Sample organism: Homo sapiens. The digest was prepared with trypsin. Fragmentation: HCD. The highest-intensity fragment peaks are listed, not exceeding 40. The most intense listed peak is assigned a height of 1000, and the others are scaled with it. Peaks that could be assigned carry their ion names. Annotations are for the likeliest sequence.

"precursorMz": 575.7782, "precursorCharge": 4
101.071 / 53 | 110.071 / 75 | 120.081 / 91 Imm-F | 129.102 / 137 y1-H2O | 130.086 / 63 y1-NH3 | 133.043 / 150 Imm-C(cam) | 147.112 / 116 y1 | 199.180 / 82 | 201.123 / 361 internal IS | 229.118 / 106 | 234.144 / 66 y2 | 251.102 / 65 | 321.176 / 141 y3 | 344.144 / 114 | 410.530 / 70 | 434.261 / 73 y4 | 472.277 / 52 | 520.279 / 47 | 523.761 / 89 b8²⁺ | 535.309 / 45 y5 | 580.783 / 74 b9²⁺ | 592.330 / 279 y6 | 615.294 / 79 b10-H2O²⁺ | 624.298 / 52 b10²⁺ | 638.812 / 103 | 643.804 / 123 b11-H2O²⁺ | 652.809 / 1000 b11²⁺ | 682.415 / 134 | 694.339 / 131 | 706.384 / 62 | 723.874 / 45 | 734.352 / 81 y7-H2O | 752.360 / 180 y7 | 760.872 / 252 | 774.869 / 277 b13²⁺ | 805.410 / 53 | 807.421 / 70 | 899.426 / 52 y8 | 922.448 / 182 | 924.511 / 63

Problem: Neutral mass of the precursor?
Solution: 2299.084 Da [(m/z − 1.00728) × 4].

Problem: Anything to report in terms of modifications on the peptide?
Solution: Yes, as follows: carbamidomethylation on C14.

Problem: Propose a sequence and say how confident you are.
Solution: {"AFVRRDWDNSGPFC[Carbamidomethyl]GTISSK": "99%"}

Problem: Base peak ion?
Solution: m/z: 652.809 | Ion: b11²⁺ | Description: the first 11 residues (AFVRRDWDNSG), charge 2+

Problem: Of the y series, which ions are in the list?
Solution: y1, y2, y3, y4, y5, y6, y7 and y8.